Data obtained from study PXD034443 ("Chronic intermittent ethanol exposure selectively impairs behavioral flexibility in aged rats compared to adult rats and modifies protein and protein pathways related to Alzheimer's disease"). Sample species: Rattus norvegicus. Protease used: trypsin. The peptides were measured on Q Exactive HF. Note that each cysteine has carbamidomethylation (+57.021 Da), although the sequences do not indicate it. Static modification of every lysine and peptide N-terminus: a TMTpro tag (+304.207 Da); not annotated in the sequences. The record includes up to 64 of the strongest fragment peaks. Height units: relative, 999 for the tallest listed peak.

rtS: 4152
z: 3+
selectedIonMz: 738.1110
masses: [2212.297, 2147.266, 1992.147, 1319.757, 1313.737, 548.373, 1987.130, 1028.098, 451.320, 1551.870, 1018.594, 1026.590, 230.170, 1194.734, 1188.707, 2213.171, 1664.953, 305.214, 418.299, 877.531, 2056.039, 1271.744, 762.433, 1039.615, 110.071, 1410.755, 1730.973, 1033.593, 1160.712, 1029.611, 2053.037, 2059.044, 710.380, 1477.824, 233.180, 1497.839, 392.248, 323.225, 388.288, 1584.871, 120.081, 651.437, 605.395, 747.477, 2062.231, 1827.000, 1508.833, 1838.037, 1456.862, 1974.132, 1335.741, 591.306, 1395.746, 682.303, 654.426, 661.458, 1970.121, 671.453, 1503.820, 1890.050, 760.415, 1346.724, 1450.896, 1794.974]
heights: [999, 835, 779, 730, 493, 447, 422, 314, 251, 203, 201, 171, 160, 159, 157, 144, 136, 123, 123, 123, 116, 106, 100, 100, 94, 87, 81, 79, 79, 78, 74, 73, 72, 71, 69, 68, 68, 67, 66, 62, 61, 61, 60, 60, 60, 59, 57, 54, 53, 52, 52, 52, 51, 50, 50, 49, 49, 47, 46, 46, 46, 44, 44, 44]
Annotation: 305.21 intact tag, 392.25 b1, 451.32 y1, 548.37 y2, 605.40 a3, 661.46 y3, 762.43 b4, 1018.59 y6, 1194.73 b5, 1450.90 y7, 1551.87 b8, 1664.95 b9
Candidates:
#1 SQLEKPMEIPK (confident, 99%)
Mods: only the fixed ones | Chemical formula: C81[13C]21H173N17[15N]6O27S | Calculated monoisotopic mass: 2211.3119 Da | Mass error: -0.3 ppm | Explained intensity: 19% | Backbone bonds with an ion: 6 of 10 | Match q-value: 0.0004 | Protein: Type II inositol 1,4,5-trisphosphate 5-phosphatase (Inpp5b, D4A2N2) | Organism: Rattus norvegicus